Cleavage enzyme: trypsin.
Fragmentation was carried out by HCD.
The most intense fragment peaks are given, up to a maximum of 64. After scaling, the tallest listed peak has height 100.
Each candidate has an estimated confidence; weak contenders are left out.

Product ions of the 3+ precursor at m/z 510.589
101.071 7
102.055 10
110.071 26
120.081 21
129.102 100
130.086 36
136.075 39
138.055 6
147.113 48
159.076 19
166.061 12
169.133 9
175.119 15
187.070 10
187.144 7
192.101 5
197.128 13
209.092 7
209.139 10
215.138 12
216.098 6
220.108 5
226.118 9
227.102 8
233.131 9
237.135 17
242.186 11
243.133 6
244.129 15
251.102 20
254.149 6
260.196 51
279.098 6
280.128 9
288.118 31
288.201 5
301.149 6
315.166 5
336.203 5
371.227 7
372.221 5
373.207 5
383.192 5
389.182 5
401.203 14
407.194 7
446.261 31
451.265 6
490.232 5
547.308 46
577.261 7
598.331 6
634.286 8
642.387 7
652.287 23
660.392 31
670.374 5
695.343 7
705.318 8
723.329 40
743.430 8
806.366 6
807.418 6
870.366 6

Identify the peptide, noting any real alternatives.
  KDYTSGAM(ox)LTGELK: 99%

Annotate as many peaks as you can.
102.055	immonium E
129.102	y1-H2O
130.086	y1-NH3
136.075	immonium Y
147.113	y1
159.076	internal TG
187.070	internal GE
187.144	internal LT-CO
197.128	internal LT-H2O
215.138	internal LT
216.098	internal SGA
226.118	b2-H2O
227.102	b2-NH3
242.186	y2-H2O
243.133	internal EL
244.129	b2
251.102	internal DY-CO
260.196	y2
279.098	internal DY
288.118	internal TGE
371.227	y3-H2O
389.182	b3-H2O
401.203	internal LTGE
407.194	b3
446.261	y4
490.232	b4-H2O
547.308	y5
577.261	b5-H2O
634.286	b6-H2O
642.387	y6-H2O
652.287	b6
660.392	y6
705.318	b7-H2O
723.329	b7
743.430	y7-CH4SO
806.366	b8-CH4SO
870.366	b8

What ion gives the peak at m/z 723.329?
The ion b7 accounts for m/z 723.329: the first 7 residues (KDYTSGA), charge 1+.